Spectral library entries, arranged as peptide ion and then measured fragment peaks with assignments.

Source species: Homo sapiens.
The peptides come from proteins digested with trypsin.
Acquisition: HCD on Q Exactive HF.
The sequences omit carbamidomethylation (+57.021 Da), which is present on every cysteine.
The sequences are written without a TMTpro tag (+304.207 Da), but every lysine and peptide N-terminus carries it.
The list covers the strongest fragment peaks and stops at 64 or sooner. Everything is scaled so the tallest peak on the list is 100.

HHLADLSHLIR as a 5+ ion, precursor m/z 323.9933
(102.0918,2)
(110.0717,100) = immonium H
(116.0708,1)
(123.1172,5)
(143.0942,5)
(156.1021,1)
(158.0925,2) = y1-NH3+
(166.0612,1)
(167.0930,2)
(169.1338,2)
(175.1193,17) = y1+
(179.0931,2)
(183.1131,2) = internal LS-H2O
(184.1334,1)
(195.0879,1)
(197.1036,4) = internal SH-CO
(199.1808,3) = internal LI-CO
(201.1237,16) = internal LS
(202.1078,8)
(207.0878,2) = internal SH-H2O
(207.6430,2)
(208.0722,4)
(221.6405,1) = b1++
(223.1556,4) = internal HL-CO
(225.0986,9) = internal SH
(227.1752,1) = internal LI
(229.1186,2) = internal DL
(245.1499,2)
(245.9318,2)
(248.1944,2)
(251.1507,5) = internal HL
(251.2040,3)
(263.9431,1)
(268.1746,1)
(269.6768,12) = y4++
(271.1770,3) = y2-NH3+
(276.1725,12)
(284.1865,2)
(288.2033,14) = y2+
(290.1700,23) = b2++
(302.1957,2)
(304.1876,1) = y5-H2O++
(305.2145,3) = intact tag
(313.1929,8) = y5++
(332.7147,3)
(338.1827,4) = internal LSH
(346.7123,4) = b3++
(366.2497,1)
(369.7356,2) = y6++
(382.2312,2) = b4++
(384.2607,1) = y3-NH3+
(401.2874,25) = y3+
(414.2789,12) = a1+
(437.2155,1) = internal HLAD
(439.7442,4) = b5++
(441.2715,2)
(442.2738,52) = b1+
(451.3201,3)
(538.3469,9) = y4+
(550.3888,1)
(551.3381,1) = a2+
(579.3333,7) = b2+
(607.3669,1) = y5-H2O+
(625.3788,12) = y5+
Conf.: very high

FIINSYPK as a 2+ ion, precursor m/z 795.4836
(136.0759,4) = immonium Y
(173.1503,3)
(179.1700,7)
(230.1707,14)
(233.1806,28)
(305.2148,28) = intact tag
(362.2364,4)
(376.2882,5)
(387.2373,7)
(388.2349,7)
(388.2882,8)
(390.3040,6)
(394.2546,4)
(404.2832,8)
(418.2990,15)
(424.2885,18) = a1+
(447.3251,3)
(451.3209,22) = y1+
(452.2837,59) = b1+
(475.3210,13)
(532.3430,5)
(537.3729,8) = a2+
(547.3711,3)
(548.3738,100) = y2+
(560.4105,4)
(565.3677,45) = b2+
(588.4052,25)
(605.3958,12)
(631.4113,7)
(635.4061,10)
(645.4283,5)
(650.4603,3) = a3+
(673.4948,3)
(678.4522,22) = b3+
(695.4129,4)
(701.4897,20)
(711.4377,13) = y3+
(728.4644,10)
(764.5016,3) = a4+
(786.9700,3) = prec-NH3++
(788.4664,3)
(792.4981,22) = b4+
(798.4703,13) = y4+
(803.4973,7)
(825.5175,24)
(851.5349,4) = a5+
(861.5179,9) = b5-H2O+
(879.5283,19) = b5+
(889.5148,11)
(912.5148,11) = y5+
(955.5607,3)
(997.5757,3)
(1014.5980,8) = a6+
(1024.5812,10) = b6-H2O+
(1025.5907,13) = y6+
(1042.5922,13) = b6+
(1138.6875,3) = y7+
(1173.6613,5)
(1411.8005,4)
(1412.7883,4)
(1428.8170,14)
(1429.8174,25)
(1434.8303,5)
(1435.8361,12)
Conf.: very high

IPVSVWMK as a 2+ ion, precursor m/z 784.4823
(159.0920,3) = immonium W
(169.1339,4) = internal PV-CO
(173.1499,2)
(179.1700,3)
(197.1288,4) = internal PV
(230.1707,8)
(232.1775,1)
(233.1807,9)
(248.1941,2)
(251.2041,2)
(266.1504,4) = internal PVS-H2O
(284.1608,7) = internal PVS
(304.2123,1)
(304.2308,6)
(305.2148,40) = intact tag
(337.2239,1)
(355.2347,2)
(365.2188,6)
(373.1872,2) = internal SVW
(383.2298,5) = internal PVSV
(388.2884,3)
(389.3014,2)
(390.3039,57) = a1+
(417.2961,3)
(418.2748,2)
(418.2990,100) = b1+
(451.3207,28) = y1+
(515.3525,2) = b2+
(525.3197,1)
(541.3145,3)
(551.2990,2)
(569.3091,4) = internal PVSVW
(582.3615,23) = y2+
(586.4260,2) = a3+
(607.3025,1)
(608.3032,2)
(614.3310,1)
(614.4208,7) = b3+
(683.4426,2) = b4-H2O+
(700.3499,2) = internal PVSVWM
(701.4530,6) = b4+
(768.4413,26) = y3+
(772.5274,2) = a5+
(782.5114,3) = b5-H2O+
(800.5218,6) = b5+
(846.4563,2)
(867.5100,6) = y4+
(918.4891,1)
(921.5019,1)
(954.5422,12) = y5+
(958.6079,1) = a6+
(986.6020,3) = b6+
(989.5281,3)
(990.5285,4)
(995.5474,2)
(996.5452,3)
(1053.6111,2) = y6+
(1117.6395,1) = b7+
(1132.6541,2) = y7-H2O+
(1150.6639,29) = y7+
(1406.8199,4)
(1407.8192,7)
(1412.8406,4)
(1413.8386,5)
Conf.: very high

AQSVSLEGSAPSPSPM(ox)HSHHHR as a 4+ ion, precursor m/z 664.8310
(102.0556,14) = immonium E
(110.0717,31) = immonium H
(115.0870,9)
(138.0551,31)
(156.0771,14)
(157.0975,25) = internal PS-CO
(167.0818,12) = internal PS-H2O
(169.0974,14) = internal AP
(173.1287,36) = internal SL-CO
(175.1193,51) = y1+
(185.0922,25) = internal PS
(201.1239,27) = internal SL
(204.0876,14)
(213.1944,7)
(213.2068,18)
(215.1393,10) = internal LE-CO
(226.1188,8)
(243.1343,11) = internal LE
(256.0929,11)
(256.1289,18) = internal SAP
(287.1696,16)
(296.1753,9)
(312.1777,37) = y2+
(330.1659,13) = internal SLE
(336.7042,22)
(345.7097,8)
(369.1780,13) = internal PSPS
(376.2521,31) = b1+
(380.2203,45)
(389.2258,22)
(436.7631,17)
(449.2359,24) = y3+
(495.7427,26) = y8-CH4SO++
(504.3106,59) = b2+
(527.7400,26) = y8++
(573.3326,40) = b3-H2O+
(586.2958,11) = y4+
(587.7849,32) = y10-CH4SO++
(591.3430,91) = b3+
(619.7837,40) = y10++
(631.3018,14)
(636.2935,9)
(662.4174,12) = a4+
(671.3227,8)
(672.4020,19) = b4-H2O+
(673.3290,23) = y5+
(679.8264,36) = y12-CH4SO++
(690.4122,57) = b4+
(702.8190,10) = y12-H2O++
(711.8267,35) = y12++
(715.3461,8)
(759.4330,100) = b5-H2O+
(777.4444,69) = b5+
(787.3754,16) = y15-CH4SO++
(810.3862,20) = y6+
(819.3737,10) = y15++
(872.5142,13) = b6-H2O+
(890.5291,12) = b6+
(990.4808,29) = y8-CH4SO+
(1019.5690,9) = b7+
(1054.4797,15) = y8+
(1077.5112,8) = y9-CH4SO+
(1174.5618,15) = y10-CH4SO+
(1238.5649,8) = y10+
Conf.: very high

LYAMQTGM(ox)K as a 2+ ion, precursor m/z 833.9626
(173.1500,8)
(179.1699,10)
(215.1600,6)
(230.1706,39)
(233.1806,57)
(276.2167,6)
(277.2202,9)
(305.2147,57) = intact tag
(348.2569,8)
(376.2885,10)
(388.2885,18)
(390.3039,38) = a1+
(418.2988,100) = b1+
(451.3203,61) = y1+
(465.2455,19)
(534.3587,11) = y2-CH4SO+
(536.2822,30)
(553.3668,18) = a2+
(565.3652,20)
(581.3622,50) = b2+
(591.3799,35) = y3-CH4SO+
(621.3717,9)
(624.4050,7) = a3+
(636.4003,22)
(649.3675,50)
(652.3998,62) = b3+
(655.3766,15) = y3+
(692.4265,38) = y4-CH4SO+
(747.4330,7)
(755.4458,8) = a4+
(756.4285,12) = y4+
(762.4515,40)
(764.4603,13)
(783.4410,40) = b4+
(801.9629,73) = prec-CH4SO++
(803.4584,10)
(820.4874,17) = y5-CH4SO+
(883.5031,8) = a5+
(904.5259,19)
(906.5358,20)
(911.5016,28) = b5+
(951.5273,20) = y6-CH4SO+
(1012.5474,16) = b6+
(1015.5255,9) = y6+
(1019.6177,12)
(1022.5634,19) = y7-CH4SO+
(1032.5839,17)
(1069.5657,10) = b7+
(1152.6006,6) = b8-CH4SO+
(1185.6277,27) = y8-CH4SO+
(1213.6232,6)
(1217.6571,6)
(1298.7078,7)
(1435.7938,7)
(1441.7820,35)
(1442.7822,53)
(1447.8027,38)
(1448.8018,64)
(1489.8107,8)
(1505.8290,7)
(1506.8411,44)
(1511.7800,8)
(1512.8203,20)
(1513.8580,14)
Conf.: very high

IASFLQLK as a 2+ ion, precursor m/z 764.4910
(110.0718,40)
(120.0812,53) = immonium F
(179.1701,10)
(230.1706,38)
(233.1807,50)
(252.1096,8)
(302.1504,27)
(303.6824,11)
(305.2149,61) = intact tag
(362.2372,15)
(388.2881,13)
(390.3039,40) = a1+
(404.2851,14)
(418.2991,83) = b1+
(426.7512,24)
(451.3207,100) = y1+
(462.2704,14)
(481.3101,12)
(489.3364,36) = b2+
(503.7880,21)
(504.2904,23)
(509.3054,47)
(512.7943,9)
(517.3674,12)
(522.3583,77)
(553.3231,15)
(564.4051,41) = y2+
(576.3688,32) = b3+
(621.4273,31)
(630.4536,10)
(675.4413,8) = y3-NH3+
(677.4333,11)
(692.4644,23) = y3+
(695.4409,11) = a4+
(705.4269,90) = b4-H2O+
(723.4372,30) = b4+
(750.4556,9)
(751.4570,14)
(758.4879,12)
(805.5491,13) = y4+
(806.5538,14) = y4+ 13C
(836.5242,22) = b5+
(837.5260,33)
(852.4969,20)
(923.5359,14)
(943.5642,8)
(953.6229,11)
(964.5829,21) = b6+
(965.5846,44)
(1006.5728,19)
(1024.5802,10)
(1040.6515,14)
(1078.6703,22)
(1110.6858,9) = y7+
(1111.6901,29)
(1124.6533,8)
(1224.7734,9)
(1296.8120,9)
(1350.8213,12)
(1356.8403,8)
(1367.8441,54)
(1368.8419,69)
(1373.8636,41)
(1374.8630,53)
Conf.: very high